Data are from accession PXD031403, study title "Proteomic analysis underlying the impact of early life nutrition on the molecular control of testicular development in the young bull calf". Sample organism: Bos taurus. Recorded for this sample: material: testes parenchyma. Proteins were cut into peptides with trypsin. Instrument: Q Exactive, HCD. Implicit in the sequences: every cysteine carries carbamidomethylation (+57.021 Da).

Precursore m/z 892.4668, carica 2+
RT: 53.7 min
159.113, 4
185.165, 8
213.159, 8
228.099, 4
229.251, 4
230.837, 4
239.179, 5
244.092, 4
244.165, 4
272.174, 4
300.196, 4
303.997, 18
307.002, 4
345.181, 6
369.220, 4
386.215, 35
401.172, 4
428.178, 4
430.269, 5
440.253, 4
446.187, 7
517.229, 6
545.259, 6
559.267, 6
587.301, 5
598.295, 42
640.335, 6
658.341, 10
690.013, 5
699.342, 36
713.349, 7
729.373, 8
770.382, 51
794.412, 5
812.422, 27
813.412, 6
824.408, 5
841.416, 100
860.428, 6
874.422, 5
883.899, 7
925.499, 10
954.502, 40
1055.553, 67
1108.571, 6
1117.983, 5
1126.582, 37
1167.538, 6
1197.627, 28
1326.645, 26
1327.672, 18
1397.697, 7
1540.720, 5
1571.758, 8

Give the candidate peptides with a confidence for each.
VLSSAEAATIAATPDGGPR [firm, 99%]

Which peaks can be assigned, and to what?
272.174 (y2 +PR); 386.215 (y4 +GG); 598.295 (y6 +PD); 699.342 (y7 +T); 770.382 (y8 +A); 841.416 (y9 +A); 954.502 (y10 +I); 1055.553 (y11 +T); 1126.582 (y12 +A); 1197.627 (y13 +A); 1326.645 (y14 +E); 1397.697 (y15 +A); 1571.758 (y17 +SS); 213.159 (b2 +VL); 300.196 (b3 +S); 587.301 (b6 +SAE); 658.341 (b7 +A); 729.373 (b8 +A); 1108.571 (y12-H2O); 369.220 (b4-H2O); 440.253 (b5-H2O); 640.335 (b7-H2O); 812.422 (b9-H2O); 925.499 (b10-H2O); 185.165 (a2)